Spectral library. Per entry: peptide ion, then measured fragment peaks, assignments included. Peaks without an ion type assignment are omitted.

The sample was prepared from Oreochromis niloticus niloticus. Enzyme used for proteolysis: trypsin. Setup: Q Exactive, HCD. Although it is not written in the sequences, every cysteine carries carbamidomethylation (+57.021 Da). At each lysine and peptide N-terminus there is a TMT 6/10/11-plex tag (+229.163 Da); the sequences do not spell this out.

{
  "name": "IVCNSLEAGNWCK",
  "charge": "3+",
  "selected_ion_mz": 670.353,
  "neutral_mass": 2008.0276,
  "peaks": [[102.056, 208, "imm E"], [133.043, 140, "imm C(cam)"], [159.092, 519, "imm W"], [230.170, 999, "cleaved tag"], [243.109, 47, "internal-AGN"], [258.109, 82, "internal-EAG"], [315.261, 106, "a1"], [343.255, 238, "b1"], [353.184, 92, "y3-17^2"], [361.697, 48, "y3^2"], [376.276, 823, "y1"], [442.324, 357, "b2"], [536.308, 848, "y2"], [602.355, 247, "b3"], [664.677, 85, "precursor-17^3"], [688.401, 47, "a4"], [716.398, 227, "b4"], [722.389, 235, "y3"], [775.434, 65, "a5"], [785.419, 256, "b5-18"], [803.430, 507, "b5"], [836.427, 140, "y4"], [876.425, 84, "y5-17"], [888.518, 47, "a6"], [893.447, 98, "y5"], [916.513, 170, "b6"], [947.463, 82, "y6-17"], [964.485, 117, "y6"], [1045.559, 162, "b7"], [1093.531, 70, "y7"], [1116.584, 57, "b8"]]
}
Estimated confidence: confident

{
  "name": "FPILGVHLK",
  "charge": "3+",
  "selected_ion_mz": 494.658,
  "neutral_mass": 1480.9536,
  "peaks": [[110.071, 999, "imm H"], [120.081, 339, "imm F"], [230.170, 404, "cleaved tag"], [313.713, 239, "y3^2"], [349.243, 80, "a1"], [376.275, 639, "y1"], [377.238, 264, "b1"], [391.758, 16, "y5^2"], [474.292, 56, "b2"], [489.359, 483, "y2"], [553.370, 14, "y8^2"], [559.380, 55, "a3"], [587.375, 186, "b3"], [626.419, 126, "y3"], [672.460, 19, "a4"], [700.458, 66, "b4"], [757.480, 245, "b5"], [828.554, 47, "a6"], [856.548, 67, "b6"]]
}
Estimated confidence: confident

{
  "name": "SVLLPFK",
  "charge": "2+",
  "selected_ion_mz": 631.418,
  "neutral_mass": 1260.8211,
  "peaks": [[120.081, 255, "imm F"], [211.144, 20, "internal-LP"], [213.160, 24, "internal-VL"], [230.170, 999, "cleaved tag"], [289.207, 93, "a1"], [317.202, 371, "b1"], [376.275, 551, "y1"], [388.275, 183, "a2"], [398.260, 35, "b2-18"], [416.270, 454, "b2"], [473.325, 24, "y6^2"], [501.359, 98, "a3"], [523.344, 99, "y2"], [529.354, 666, "b3"], [614.445, 72, "a4"], [620.397, 959, "y3"], [642.439, 473, "b4"], [733.482, 195, "y4"], [846.565, 108, "y5"], [945.635, 40, "y6"]]
}
Estimated confidence: confident

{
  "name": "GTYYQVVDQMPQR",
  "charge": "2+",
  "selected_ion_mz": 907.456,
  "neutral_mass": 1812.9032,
  "peaks": [[101.071, 89, "imm Q"], [104.053, 46, "imm M"], [112.087, 60, "imm R-17"], [136.076, 215, "imm Y"], [158.092, 69, "y1-17"], [175.119, 357, "y1"], [226.118, 248, "internal-PQ"], [230.170, 999, "cleaved tag"], [287.192, 168, "b1"], [360.244, 70, "a2"], [383.203, 716, "y3-17"], [388.239, 352, "b2"], [400.230, 286, "y3"], [523.307, 219, "a3"], [531.265, 61, "y4"], [551.302, 301, "b3"], [659.329, 914, "y5"], [686.366, 54, "a4"], [714.365, 276, "b4"], [842.424, 299, "b5"], [873.421, 94, "y7"], [941.496, 309, "b6"], [1040.557, 61, "b7"], [1100.551, 79, "y9"], [1155.583, 368, "b8"], [1426.664, 50, "y11"]]
}
Estimated confidence: confident